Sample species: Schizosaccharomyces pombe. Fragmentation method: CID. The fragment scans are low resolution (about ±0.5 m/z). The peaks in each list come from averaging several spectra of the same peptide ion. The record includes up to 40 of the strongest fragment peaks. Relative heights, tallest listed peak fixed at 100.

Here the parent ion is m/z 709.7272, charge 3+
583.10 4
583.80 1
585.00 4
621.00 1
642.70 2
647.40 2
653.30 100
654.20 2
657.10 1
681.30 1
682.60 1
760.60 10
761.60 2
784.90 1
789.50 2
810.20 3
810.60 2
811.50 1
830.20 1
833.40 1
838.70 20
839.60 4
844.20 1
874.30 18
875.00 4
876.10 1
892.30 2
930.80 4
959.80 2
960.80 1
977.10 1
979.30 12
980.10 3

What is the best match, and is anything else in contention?
GLPIAGVHVDVVRAPENLDR
Confidence: very strong, 99%
Lower-ranked matches: none in contention

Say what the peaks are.
653.30 is y18 3+, 838.70 is y15 2+, 874.30 is y16 2+, 979.30 is y18 2+, 760.60 is y13 2+, 583.10 is y16 3+, 930.80 is y17 2+, 585.00 is y10 2+, 810.20 is y14 2+

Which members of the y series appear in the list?
y10, y13, y14, y15, y16, y17 and y18.

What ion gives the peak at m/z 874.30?
The ion y16 2+ accounts for m/z 874.30: the last 16 residues (AGVHVDVVRAPENLDR), charge 2+.

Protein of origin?
Probable 5-methyltetrahydropteroyltriglutamate--homocysteine methyltransferase (met26, Q9UT19), residues 261 to 280.

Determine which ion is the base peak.
Ion y18 3+ is the peak at m/z 653.30: the last 18 residues (PIAGVHVDVVRAPENLDR), charge 3+.